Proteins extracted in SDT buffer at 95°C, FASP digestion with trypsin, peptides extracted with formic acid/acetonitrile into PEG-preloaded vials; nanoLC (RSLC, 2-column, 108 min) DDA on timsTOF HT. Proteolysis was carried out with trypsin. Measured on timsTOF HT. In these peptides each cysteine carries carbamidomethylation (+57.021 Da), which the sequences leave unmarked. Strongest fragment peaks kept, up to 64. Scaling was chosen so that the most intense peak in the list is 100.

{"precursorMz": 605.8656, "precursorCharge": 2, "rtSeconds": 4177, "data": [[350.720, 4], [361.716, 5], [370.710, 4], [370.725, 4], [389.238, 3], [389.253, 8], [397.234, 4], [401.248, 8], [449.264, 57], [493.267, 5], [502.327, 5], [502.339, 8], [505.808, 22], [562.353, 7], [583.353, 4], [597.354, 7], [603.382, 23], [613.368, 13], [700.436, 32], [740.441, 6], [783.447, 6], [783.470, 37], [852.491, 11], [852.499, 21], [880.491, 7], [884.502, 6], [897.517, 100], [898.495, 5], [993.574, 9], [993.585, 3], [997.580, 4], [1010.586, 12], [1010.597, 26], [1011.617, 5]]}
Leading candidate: SILNT[Dehydrated]PTLTIR (highly likely, 90%)
Chemical formula: C54H95N15O16; Calculated monoisotopic mass: 1209.7081 Da; Precursor error: +7.0 ppm; Bond coverage: 8 of 10; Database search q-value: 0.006; Protein match: Tail fiber protein (A0A6M4BD05); Observed mass: 1209.717 Da
Marked peaks:
y6^2 350.720
y3 389.253
y8^2 449.264
b5-H2O 493.267
y4 502.339
y9^2 505.808
y10^2 562.353
precursor-NH3^2 597.354
y5 603.382
y6 700.436
y7 783.470
y8-NH3 880.491
y8 897.517
y9-NH3 993.574
y9 1010.597